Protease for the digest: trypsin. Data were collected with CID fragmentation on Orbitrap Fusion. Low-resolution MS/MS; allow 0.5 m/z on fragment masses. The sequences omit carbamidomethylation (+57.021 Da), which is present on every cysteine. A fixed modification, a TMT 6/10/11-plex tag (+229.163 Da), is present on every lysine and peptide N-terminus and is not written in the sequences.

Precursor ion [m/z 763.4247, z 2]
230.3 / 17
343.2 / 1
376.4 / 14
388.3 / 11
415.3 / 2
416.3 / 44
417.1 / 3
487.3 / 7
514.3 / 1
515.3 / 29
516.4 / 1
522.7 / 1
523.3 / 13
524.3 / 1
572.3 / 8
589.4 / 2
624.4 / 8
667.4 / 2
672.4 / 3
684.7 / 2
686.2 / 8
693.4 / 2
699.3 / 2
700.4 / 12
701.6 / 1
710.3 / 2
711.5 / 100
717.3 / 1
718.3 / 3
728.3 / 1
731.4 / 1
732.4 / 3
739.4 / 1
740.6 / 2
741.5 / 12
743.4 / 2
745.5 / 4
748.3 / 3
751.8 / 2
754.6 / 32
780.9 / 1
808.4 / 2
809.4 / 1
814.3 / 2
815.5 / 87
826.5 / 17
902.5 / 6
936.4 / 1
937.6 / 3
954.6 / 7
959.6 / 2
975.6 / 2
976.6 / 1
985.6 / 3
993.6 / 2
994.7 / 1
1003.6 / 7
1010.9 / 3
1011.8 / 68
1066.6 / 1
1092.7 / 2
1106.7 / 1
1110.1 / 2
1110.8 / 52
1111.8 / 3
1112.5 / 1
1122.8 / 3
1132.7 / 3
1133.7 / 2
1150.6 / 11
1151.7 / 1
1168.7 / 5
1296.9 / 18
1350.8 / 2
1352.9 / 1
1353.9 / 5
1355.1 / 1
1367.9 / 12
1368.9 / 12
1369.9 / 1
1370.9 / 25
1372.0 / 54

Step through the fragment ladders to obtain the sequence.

Precursor (2+) at m/z 763.4247: neutral mass 1524.835 Da.

y series, reading in from the C-terminus, initial value water plus a proton (19.018):
y1 376.4: +357.4 = K(+229.16)
y2 523.3: +146.9 = F
y3 624.4: +101.1 = T
y4 711.5: +87.1 = S
y5 826.5: +115.0 = D
y6 954.6: +128.1 = Q
y7 1011.8: +57.2 = G
y8 1110.8: +99.0 = V
Intact peptide (MH+) less the final y ion: 415.0 = W with the terminal +229.16

b ions, from the N-terminus, starting at a proton (1.007):
b1 416.3: +415.3 = W with the terminal +229.16
b2 515.3: +99.0 = V
b3 572.3: +57.0 = G
b4 700.4: +128.1 = Q
b5 815.5: +115.1 = D
b6 902.5: +87.0 = S
b7 1003.6: +101.1 = T
b8 1150.6: +147.0 = F
Taking water and the last b ion from MH+ leaves 357.2 = K(+229.16)

We match the spectrum to WVGQDSTFK, calculated mass 1524.834 Da.

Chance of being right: 99%
Identified fragments:
- 376.4: y1
- 523.3: y2
- 624.4: y3
- 711.5: y4
- 826.5: y5
- 954.6: y6
- 1011.8: y7
- 1110.8: y8
- 416.3: b1
- 515.3: b2
- 572.3: b3
- 700.4: b4
- 815.5: b5
- 902.5: b6
- 1003.6: b7
- 1150.6: b8
- 693.4: y4-H2O
- 808.4: y5-H2O
- 937.6: y6-NH3
- 985.6: b7-H2O
- 1132.7: b8-H2O
- 388.3: a1
- 487.3: a2
- 1122.8: a8
- 754.6: precursor-H2O(2+)
- 417.1: b1+i
- 516.4: b2+i
- 524.3: y2+i
- 701.6: b4+i
- 1111.8: y8+i
- 1151.7: b8+i